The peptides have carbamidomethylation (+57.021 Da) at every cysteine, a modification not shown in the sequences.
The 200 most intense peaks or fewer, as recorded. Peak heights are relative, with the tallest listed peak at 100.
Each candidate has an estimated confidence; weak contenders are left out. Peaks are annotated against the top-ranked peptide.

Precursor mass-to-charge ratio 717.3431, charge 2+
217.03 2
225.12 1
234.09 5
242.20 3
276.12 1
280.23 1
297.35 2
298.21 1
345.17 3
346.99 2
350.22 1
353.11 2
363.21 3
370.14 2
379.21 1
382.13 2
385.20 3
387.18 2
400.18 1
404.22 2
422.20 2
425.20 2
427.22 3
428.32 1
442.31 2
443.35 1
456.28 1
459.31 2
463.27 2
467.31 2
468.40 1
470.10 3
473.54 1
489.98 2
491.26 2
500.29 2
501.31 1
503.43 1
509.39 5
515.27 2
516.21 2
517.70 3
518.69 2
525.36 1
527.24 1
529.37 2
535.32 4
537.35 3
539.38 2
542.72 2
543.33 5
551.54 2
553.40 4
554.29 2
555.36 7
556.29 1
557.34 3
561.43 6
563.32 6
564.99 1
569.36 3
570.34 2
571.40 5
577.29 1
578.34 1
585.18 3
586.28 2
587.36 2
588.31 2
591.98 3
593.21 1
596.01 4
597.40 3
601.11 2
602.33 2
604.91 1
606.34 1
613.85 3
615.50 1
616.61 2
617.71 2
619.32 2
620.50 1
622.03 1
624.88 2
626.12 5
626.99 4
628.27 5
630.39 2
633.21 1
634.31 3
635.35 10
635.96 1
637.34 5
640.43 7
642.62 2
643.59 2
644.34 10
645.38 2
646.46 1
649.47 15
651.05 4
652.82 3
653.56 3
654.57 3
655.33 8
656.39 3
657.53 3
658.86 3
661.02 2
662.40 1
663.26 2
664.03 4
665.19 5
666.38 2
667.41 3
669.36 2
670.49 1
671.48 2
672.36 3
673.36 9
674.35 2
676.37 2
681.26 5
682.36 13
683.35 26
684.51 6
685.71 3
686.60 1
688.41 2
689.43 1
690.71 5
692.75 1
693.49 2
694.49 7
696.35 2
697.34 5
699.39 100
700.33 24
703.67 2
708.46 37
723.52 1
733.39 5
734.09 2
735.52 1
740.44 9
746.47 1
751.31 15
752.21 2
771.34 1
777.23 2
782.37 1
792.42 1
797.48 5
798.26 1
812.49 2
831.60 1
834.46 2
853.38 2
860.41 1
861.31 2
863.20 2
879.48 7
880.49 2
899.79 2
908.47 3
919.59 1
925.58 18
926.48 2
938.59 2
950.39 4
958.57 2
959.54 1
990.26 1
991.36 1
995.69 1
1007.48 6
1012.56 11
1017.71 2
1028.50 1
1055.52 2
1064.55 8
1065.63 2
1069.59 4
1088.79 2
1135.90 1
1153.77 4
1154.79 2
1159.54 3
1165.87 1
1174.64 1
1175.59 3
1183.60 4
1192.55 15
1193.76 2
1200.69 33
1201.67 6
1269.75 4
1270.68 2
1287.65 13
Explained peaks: 234.09 y2, 422.20 y4, 509.39 y5, 637.34 y6, 751.31 y8, 879.48 y9, 950.39 y10, 1007.48 y11, 1064.55 y12, 1192.55 y13, 242.20 b2, 427.22 b4, 555.36 b6, 683.35 b7, 740.44 b8, 797.48 b9, 925.58 b10, 1012.56 b11, 1069.59 b12, 1200.69 b13, 1287.65 b14, 644.34 b14++, 404.22 y4-H2O, 491.26 y5-H2O, 676.37 y7-H2O, 733.39 y8-H2O, 537.35 b6-H2O, 908.47 b10-NH3, 1183.60 b13-NH3, 635.35 b14-H2O++, 708.46 precursor-H2O++, 556.29 b6 isotope, 684.51 b7 isotope, 752.21 y8 isotope, 880.49 y9 isotope, 926.48 b10 isotope, 1065.63 y12 isotope, 1201.67 b13 isotope
Ranked matches: {"LKQGGAQGGQSGMSQ": "firm"}
PTMs: none
Calculated mass: 1432.6729 Da
Precursor error: -0.9 ppm
Share of listed intensity explained: 37%
Cleavages seen: 13 of 14
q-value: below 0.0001
Protein match: Foldase protein PrsA (prsA, A6QI23)
Order not fixed by the main ion series: L1-K2

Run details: The sample was obtained from Staphylococcus aureus subsp. aureus str. Newman. Digest: trypsin. Fragmented by CID. Fragment m/z values are accurate only to about 0.5.